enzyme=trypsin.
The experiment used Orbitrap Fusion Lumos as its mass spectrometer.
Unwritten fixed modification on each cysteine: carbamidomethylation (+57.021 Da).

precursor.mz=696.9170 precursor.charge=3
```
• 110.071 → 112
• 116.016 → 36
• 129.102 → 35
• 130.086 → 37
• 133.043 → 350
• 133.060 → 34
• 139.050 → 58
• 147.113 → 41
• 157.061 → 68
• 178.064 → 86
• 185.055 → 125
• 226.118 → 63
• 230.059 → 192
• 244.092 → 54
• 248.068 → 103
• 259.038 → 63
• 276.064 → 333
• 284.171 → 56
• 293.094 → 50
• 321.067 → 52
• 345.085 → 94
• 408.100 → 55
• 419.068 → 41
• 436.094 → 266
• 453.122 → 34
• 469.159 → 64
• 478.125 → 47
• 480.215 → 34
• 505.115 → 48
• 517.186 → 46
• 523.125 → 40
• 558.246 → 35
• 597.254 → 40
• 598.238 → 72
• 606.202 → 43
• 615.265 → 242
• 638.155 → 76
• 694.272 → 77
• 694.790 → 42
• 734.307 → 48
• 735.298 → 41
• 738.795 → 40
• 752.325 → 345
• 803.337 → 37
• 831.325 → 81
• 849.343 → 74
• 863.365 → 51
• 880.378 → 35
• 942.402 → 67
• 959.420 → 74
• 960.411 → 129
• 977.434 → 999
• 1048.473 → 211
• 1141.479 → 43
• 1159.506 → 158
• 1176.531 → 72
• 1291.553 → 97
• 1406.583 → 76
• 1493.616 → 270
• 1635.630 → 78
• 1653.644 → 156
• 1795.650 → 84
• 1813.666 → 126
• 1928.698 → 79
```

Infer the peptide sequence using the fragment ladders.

Since the precursor at m/z 696.9170 has charge 3+, its neutral mass is 2087.729 Da.

In the y series, reading runs from the C-terminus and begins at water plus a proton (19.018):
y1 147.113: +128.095 = K
y2 284.171: +137.058 = H
y4 558.246: +274.075 = a gap that may be C(+57.02) + N (this step gives no order)
y5 615.265: +57.019 = G
y6 752.325: +137.060 = H
y7 880.378: +128.053 = Q
y8 977.434: +97.056 = P
y9 1048.473: +71.039 = A
y10 1176.531: +128.058 = Q
y11 1291.553: +115.022 = D
y12 1406.583: +115.030 = D
y13 1493.616: +87.033 = S
y14 1653.644: +160.028 = C(+57.02)
y15 1813.666: +160.022 = C(+57.02)
y16 1928.698: +115.032 = D
Mass difference, last y ion to MH+: 160.04 = C(+57.02)

b series, N-terminal end first, starting from the mass of a proton (1.007):
b2 276.064: +275.057 = a gap that may be C(+57.02) + D (this step gives no order)
b3 436.094: +160.030 = C(+57.02)

From these steps alone: CDCCSDDQAPQHG{274.075}HK.

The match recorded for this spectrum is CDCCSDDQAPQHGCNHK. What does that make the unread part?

Gap 274.075 -> C(cam)N (274.074)
Calculated mass 2087.730 Da; observed 2087.729 Da.

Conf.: high, 99%
Annotated peaks: imm H = 110.071, y1-H2O+ = 129.102, y1-NH3+ = 130.086, a1+ = 133.043, y1+ = 147.113, internal PQ = 226.118, internal DQ = 244.092, a2+ = 248.068, b2+ = 276.064, y2+ = 284.171, internal CC = 321.067, a3+ = 408.100, b3+ = 436.094, internal HGCN = 469.159, internal CSDD = 478.125, internal DCCS = 523.125, y4+ = 558.246, y5-NH3+ = 598.238, y5+ = 615.265, internal PQHGCN = 694.272, y12-H2O++ = 694.790, y6-NH3+ = 735.298, y13-NH3++ = 738.795, y6+ = 752.325, y7+ = 880.378, y8-NH3+ = 960.411, y8+ = 977.434, y9+ = 1048.473, y10-NH3+ = 1159.506, y10+ = 1176.531, y11+ = 1291.553, y12+ = 1406.583, y13+ = 1493.616, y14-H2O+ = 1635.630, y14+ = 1653.644, y15-H2O+ = 1795.650, y15+ = 1813.666, y16+ = 1928.698